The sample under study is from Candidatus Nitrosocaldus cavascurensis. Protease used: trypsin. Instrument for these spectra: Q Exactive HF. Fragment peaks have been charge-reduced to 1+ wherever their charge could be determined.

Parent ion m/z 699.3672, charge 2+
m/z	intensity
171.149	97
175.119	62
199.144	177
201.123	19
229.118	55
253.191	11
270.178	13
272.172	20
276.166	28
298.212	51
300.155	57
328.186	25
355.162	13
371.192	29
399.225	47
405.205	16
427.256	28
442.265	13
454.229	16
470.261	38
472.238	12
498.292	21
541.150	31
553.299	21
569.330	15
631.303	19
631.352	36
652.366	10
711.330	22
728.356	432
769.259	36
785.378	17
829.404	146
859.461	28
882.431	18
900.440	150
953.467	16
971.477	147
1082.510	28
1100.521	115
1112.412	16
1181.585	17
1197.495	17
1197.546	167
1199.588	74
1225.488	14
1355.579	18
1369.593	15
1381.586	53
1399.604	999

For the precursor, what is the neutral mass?
Taking the proton mass 1.00728 off the m/z and then multiplying by 2 gives 1396.720 Da.

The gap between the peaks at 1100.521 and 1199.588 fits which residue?
Gap: 99.067 | Match: valine (V) | Residue mass: 99.068

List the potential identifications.
VVVEAATPPEETR
Confidence: almost certain

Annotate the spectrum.
a2 171.149; y1 175.119; b2 199.144; VE-CO internal 201.123; VE internal 229.118; y2 276.166; b3 298.212; VEA internal 300.155; VVE internal 328.186; VEAA internal 371.192; VVEA internal 399.225; y3 405.205; b4 427.256; b5 498.292; b6 569.330; y5 631.303; b7-H2O 652.366; y6-NH3 711.330; y6 728.356; y7 829.404; y8-H2O 882.431; y8 900.440; y9-H2O 953.467; y9 971.477; y10-H2O 1082.510; y10 1100.521; y11-H2O 1181.585; y11 1199.588

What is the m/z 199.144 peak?
Identity of m/z 199.144: b2 - the first 2 residues (VV), charge 1+.

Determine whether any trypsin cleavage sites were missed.
It has none.